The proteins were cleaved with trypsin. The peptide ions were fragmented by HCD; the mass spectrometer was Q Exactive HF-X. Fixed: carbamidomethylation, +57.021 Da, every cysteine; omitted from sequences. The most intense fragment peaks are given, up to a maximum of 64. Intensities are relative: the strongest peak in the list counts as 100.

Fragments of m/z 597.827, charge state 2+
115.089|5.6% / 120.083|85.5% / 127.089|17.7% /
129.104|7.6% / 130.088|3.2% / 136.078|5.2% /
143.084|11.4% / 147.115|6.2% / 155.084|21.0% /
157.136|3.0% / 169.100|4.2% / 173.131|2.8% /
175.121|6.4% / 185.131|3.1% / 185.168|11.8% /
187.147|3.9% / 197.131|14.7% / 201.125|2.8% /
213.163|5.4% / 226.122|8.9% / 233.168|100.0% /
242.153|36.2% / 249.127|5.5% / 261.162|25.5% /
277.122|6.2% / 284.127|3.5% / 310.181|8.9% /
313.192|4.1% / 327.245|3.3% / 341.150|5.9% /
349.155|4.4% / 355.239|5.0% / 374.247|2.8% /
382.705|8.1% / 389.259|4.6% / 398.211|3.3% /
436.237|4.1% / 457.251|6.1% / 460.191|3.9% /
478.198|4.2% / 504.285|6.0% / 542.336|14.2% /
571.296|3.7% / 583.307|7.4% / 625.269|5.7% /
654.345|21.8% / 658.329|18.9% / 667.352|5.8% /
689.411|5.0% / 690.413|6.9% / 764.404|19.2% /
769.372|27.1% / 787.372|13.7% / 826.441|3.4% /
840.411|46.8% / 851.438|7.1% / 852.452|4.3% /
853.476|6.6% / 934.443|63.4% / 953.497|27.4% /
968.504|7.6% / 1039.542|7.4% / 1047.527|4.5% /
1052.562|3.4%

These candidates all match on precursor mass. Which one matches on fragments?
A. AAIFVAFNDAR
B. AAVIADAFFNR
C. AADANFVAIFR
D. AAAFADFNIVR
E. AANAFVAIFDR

B

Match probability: 0.99
Assigned peaks: y1 at 175.121 | y3 at 436.237 | y4 at 583.307 | y5 at 654.345 | y6 at 769.372 | y7 at 840.411 | y8 at 953.497 | y9 at 1052.562 | b2 at 143.084 | b3 at 242.153 | b4 at 355.239 | a2 at 115.089 | a4 at 327.245 | immonium F at 120.083
Likely interfering peptide: FIFESNFYK (2+), giving y1 at 147.115 | b2 at 261.162 | y2 at 310.181 | y3 at 457.251 | y4 at 571.296 | y5 at 658.329 | y6 at 787.372 | y7 at 934.443 | y8 at 1047.527